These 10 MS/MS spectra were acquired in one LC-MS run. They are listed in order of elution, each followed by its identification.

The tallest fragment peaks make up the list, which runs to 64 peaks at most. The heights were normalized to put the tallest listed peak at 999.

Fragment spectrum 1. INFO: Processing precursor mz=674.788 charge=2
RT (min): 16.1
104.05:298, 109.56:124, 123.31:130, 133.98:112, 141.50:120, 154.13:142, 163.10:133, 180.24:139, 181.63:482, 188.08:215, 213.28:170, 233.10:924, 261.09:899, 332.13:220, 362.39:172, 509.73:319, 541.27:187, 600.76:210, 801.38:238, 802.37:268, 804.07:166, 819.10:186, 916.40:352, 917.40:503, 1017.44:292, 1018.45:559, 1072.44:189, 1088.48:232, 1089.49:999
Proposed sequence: MEATDDESSHVK (90%)
Intensity explained: 41%; Precursor neutral mass: 1347.561 Da
Annotation:
801.38,y_7
916.40,y_8
1017.44,y_9
1088.48,y_10
261.09,b_2
332.13,b_3
600.76,y_11-NH3++
233.10,a_2
104.05,imm. M

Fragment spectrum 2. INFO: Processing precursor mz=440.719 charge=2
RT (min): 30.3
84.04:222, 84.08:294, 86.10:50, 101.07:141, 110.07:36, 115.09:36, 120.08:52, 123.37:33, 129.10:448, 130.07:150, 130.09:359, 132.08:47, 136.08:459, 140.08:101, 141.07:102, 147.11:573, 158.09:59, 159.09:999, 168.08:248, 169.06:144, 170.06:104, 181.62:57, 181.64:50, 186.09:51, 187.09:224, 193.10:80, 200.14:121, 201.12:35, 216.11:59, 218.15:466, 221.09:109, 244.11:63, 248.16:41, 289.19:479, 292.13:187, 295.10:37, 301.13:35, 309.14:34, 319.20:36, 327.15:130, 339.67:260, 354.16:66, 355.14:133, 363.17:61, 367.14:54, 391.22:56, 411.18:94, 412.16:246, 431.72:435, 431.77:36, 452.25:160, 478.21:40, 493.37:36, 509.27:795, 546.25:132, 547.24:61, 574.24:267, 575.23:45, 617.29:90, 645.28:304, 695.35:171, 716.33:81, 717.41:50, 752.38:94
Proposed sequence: QGWGYAAK (99%)
Intensity explained: 82%; Precursor neutral mass: 879.423 Da
Annotation:
147.11,y_1
218.15,y_2
289.19,y_3
452.25,y_4
509.27,y_5
695.35,y_6
752.38,y_7
186.09,b_2
129.10,y_1-H2O
130.09,y_1-NH3
200.14,y_2-H2O
201.12,y_2-NH3
339.67,y_6-NH3++
168.08,b_2-H2O
169.06,b_2-NH3
354.16,b_3-H2O
355.14,b_3-NH3
411.18,b_4-H2O
412.16,b_4-NH3
574.24,b_5-H2O
575.23,b_5-NH3
645.28,b_6-H2O
101.07,a_1
158.09,a_2
431.72,prec-H2O++
193.10,int. GY-CO
216.11,int. GW-CO
221.09,int. GY
244.11,int. GW
292.13,int. GYA
301.13,int. GWG
363.17,int. GYAA
478.21,int. WGYA
84.04,imm. Q-NH3
84.08,imm. K-NH3
136.08,imm. Y
159.09,imm. W

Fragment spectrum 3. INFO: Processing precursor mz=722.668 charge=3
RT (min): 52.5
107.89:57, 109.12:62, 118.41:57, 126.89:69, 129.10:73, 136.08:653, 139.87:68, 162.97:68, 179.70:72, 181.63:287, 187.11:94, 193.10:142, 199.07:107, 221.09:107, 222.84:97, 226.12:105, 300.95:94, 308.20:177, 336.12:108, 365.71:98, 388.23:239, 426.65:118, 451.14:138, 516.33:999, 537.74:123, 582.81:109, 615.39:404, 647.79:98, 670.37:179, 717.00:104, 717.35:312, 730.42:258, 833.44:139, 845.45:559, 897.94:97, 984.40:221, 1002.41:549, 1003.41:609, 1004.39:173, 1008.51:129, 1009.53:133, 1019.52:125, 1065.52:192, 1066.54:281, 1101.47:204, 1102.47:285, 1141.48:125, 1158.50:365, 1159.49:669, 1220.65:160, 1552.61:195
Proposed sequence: EDEERLDDVGYDDVGGVRK (90%)
Intensity explained: 58%; Precursor neutral mass: 2164.982 Da
Annotation:
516.33,y_5
615.39,y_6
308.20,y_6++
730.42,y_7
365.71,y_7++
845.45,y_8
1008.51,y_9
1065.52,y_10
582.81,y_11++
1002.41,b_8
1101.47,b_9
1158.50,b_10
129.10,y_1-H2O
984.40,b_8-H2O
1141.48,b_10-NH3
717.00,prec-NH3+++
193.10,int. GY-CO
221.09,int. GY
336.12,int. GYD
451.14,int. GYDD
136.08,imm. Y
1003.41,b_8 M+1

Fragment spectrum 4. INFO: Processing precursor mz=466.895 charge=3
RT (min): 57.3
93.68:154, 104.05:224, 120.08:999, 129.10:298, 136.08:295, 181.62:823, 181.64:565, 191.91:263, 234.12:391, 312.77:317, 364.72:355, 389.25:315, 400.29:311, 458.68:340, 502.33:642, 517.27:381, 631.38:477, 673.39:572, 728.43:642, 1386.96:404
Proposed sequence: NFM(ox)DFPEINKK (90%)
Intensity explained: 50%; Precursor neutral mass: 1397.663 Da
Annotation:
389.25,y_3
502.33,y_4
631.38,y_5
728.43,y_6
364.72,y_6++
129.10,y_1-H2O
234.12,a_2
104.05,imm. M
120.08,imm. F

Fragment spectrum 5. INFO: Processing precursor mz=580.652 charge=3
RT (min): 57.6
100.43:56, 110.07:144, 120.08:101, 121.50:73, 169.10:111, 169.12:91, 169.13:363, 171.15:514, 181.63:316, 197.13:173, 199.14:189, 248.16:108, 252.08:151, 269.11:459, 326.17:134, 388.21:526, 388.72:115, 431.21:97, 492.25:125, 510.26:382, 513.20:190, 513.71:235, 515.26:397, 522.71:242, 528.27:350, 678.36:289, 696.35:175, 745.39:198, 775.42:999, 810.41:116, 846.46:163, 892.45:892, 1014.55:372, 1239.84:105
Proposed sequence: VVPVETTPAAPVTTETK (90%)
Intensity explained: 41%; Precursor neutral mass: 1738.934 Da
Annotation:
248.16,y_2
678.36,y_6
775.42,y_7
388.21,y_7++
846.46,y_8
1014.55,y_10
199.14,b_2
171.15,a_2
326.17,int. PVE
528.27,int. PVETT

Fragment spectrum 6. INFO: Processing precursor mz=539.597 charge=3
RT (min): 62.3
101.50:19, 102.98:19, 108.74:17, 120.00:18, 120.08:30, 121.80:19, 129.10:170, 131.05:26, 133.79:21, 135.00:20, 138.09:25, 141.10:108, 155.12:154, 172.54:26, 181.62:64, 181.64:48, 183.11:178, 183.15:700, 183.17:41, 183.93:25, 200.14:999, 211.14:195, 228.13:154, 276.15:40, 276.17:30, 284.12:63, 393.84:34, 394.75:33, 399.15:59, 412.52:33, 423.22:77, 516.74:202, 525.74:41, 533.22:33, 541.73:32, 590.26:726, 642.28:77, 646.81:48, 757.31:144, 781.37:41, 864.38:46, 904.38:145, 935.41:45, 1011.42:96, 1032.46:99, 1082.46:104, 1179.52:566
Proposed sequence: NLPIPADDKDDFKE (99%)
Intensity explained: 69%; Precursor neutral mass: 1615.769 Da
Annotation:
276.15,y_2
423.22,y_3
781.37,y_6
1011.42,y_8
1082.46,y_9
541.73,y_9++
1179.52,y_10
590.26,y_10++
646.81,y_11++
228.13,b_2
533.22,y_9-NH3++
200.14,a_2
183.15,int. LP-CO
211.14,int. LP
276.17,int. FK
284.12,int. PAD
399.15,int. PADD
642.28,int. PADDKD
120.08,imm. F

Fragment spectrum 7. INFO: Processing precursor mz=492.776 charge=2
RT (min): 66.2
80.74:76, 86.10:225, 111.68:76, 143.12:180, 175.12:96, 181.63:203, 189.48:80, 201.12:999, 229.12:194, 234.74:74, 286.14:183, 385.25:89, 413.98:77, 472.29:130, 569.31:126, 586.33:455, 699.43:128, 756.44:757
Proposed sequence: DLGLNSPLR (99%)
Intensity explained: 76%; Precursor neutral mass: 983.537 Da
Annotation:
175.12,y_1
472.29,y_4
586.33,y_5
756.44,y_7
229.12,b_2
286.14,b_3
569.31,y_5-NH3
201.12,a_2
86.10,imm. L/I

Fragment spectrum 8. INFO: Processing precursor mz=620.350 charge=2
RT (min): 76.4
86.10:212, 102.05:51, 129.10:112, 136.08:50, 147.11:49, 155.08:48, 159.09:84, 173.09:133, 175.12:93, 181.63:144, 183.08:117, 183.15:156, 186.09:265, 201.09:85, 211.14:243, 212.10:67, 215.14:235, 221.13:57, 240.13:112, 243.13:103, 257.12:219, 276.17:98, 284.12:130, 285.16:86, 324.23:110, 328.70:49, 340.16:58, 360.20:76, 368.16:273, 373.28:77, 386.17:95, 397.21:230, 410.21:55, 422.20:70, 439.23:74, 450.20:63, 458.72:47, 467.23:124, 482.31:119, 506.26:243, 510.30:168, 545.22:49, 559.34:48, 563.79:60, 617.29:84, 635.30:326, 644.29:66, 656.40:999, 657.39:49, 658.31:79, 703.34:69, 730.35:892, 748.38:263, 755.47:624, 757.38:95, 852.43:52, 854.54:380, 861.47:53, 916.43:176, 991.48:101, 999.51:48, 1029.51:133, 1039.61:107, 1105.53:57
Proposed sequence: EAGQVVPADLLK (99%)
Intensity explained: 41%; Precursor neutral mass: 1238.685 Da
Annotation:
147.11,y_1
373.28,y_3
559.34,y_5
656.40,y_6
328.70,y_6++
755.47,y_7
854.54,y_8
1039.61,y_10
201.09,b_2
386.17,b_4
129.10,y_1-H2O
183.08,b_2-H2O
368.16,b_4-H2O
467.23,b_5-H2O
102.05,a_1
173.09,a_2
257.12,int. AGQ
284.12,int. PAD
285.16,int. GQV
86.10,imm. L/I
Likely also present: ELLVGKDDELLETETR (3+), giving y_1 175.12, b_2 243.13, y_2 276.17, y_4 506.26, y_5 635.30, y_6 748.38, y_7 861.47, y_9 1105.53

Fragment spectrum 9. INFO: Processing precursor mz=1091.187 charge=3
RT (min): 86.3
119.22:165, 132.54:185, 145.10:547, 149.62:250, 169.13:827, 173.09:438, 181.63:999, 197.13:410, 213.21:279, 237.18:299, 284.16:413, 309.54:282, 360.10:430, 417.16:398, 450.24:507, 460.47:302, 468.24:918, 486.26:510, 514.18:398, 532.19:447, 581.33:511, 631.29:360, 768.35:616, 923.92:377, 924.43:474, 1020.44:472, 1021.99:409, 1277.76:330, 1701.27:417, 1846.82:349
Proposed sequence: TAEDDVPVSTTIPVPVSESVVEHDHPEEEK (90%)
Intensity explained: 46%; Precursor neutral mass: 3270.539 Da
Annotation:
631.29,y_5
768.35,y_6
1020.44,y_8
1846.82,y_16
923.92,y_16++
1021.99,y_18++
173.09,b_2
417.16,b_4
532.19,b_5
514.18,b_5-H2O
145.10,a_2
284.16,int. PVS
360.10,int. EDD
486.26,int. PVSTT

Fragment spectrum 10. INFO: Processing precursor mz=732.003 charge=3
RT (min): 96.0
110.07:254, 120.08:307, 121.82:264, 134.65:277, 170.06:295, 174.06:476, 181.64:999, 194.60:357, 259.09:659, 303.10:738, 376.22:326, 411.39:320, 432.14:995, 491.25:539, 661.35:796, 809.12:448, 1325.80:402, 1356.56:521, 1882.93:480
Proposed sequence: (ac)-MEEITEGVNNM(ox)NLAVDTQK (90%)
Intensity explained: 48%; Precursor neutral mass: 2192.987 Da
Annotation:
376.22,y_3
491.25,y_4
661.35,y_6
174.06,b_1
303.10,b_2
432.14,b_3
259.09,int. EE

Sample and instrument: Species of origin: Arabidopsis thaliana. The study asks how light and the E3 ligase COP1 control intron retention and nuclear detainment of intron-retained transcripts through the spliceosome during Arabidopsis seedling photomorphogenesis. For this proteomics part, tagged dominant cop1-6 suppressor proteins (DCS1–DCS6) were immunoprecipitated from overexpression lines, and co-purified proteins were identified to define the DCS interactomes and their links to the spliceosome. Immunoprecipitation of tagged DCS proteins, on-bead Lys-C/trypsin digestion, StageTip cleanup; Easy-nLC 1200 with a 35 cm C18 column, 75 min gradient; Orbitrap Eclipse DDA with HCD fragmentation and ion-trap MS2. Sample conditions: genotype: DCS1 overexpression (YFP tag); treatment: immunoprecipitation bait DCS1 (YFP tag). Proteolysis: trypsin. Fragmentation was carried out by HCD.